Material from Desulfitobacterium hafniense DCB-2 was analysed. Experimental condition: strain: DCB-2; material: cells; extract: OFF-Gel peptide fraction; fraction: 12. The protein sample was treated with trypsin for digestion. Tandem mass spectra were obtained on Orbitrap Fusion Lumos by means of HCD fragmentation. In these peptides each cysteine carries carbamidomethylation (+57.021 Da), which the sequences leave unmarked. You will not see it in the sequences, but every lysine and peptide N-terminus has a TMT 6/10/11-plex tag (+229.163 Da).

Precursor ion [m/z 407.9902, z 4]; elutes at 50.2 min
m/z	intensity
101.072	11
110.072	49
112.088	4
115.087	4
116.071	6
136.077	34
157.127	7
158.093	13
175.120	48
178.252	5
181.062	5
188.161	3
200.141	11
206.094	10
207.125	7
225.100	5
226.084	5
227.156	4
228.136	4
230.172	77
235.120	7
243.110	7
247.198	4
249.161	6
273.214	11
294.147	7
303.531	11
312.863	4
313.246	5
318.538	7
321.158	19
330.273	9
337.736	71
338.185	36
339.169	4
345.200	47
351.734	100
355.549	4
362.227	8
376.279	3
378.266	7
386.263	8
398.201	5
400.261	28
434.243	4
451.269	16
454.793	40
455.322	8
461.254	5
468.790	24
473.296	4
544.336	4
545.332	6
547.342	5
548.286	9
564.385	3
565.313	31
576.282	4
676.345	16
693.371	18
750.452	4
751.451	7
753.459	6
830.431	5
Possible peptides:
- DKPHQNLYR (0.99)
Elemental formula: C67[13C]8H119N19[15N]2O19
Calculated mass: 1627.9200 Da
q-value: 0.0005
Protein: Zinc/iron permease (Dhaf_2670, B8FW84)
Location: 107-115
Ions assigned: {"101.072": "Q immonium", "110.072": "H immonium", "112.088": "R-NH3 immonium", "136.077": "Y immonium", "158.093": "y1-NH3", "175.120": "y1", "200.141": "int NL-CO", "207.125": "int PH-CO", "228.136": "int NL", "230.172": "tag ion", "235.120": "int PH", "243.110": "int QN", "312.863": "b4(3+)", "321.158": "y2-NH3", "338.185": "y2", "345.200": "b1", "351.734": "b2(2+)", "355.549": "b5(3+)", "400.261": "b3(2+)", "434.243": "y3-NH3", "451.269": "y3", "455.322": "int KP", "468.790": "b4(2+)", "548.286": "y4-NH3", "565.313": "y4", "676.345": "y5-NH3", "693.371": "y5", "830.431": "y6"}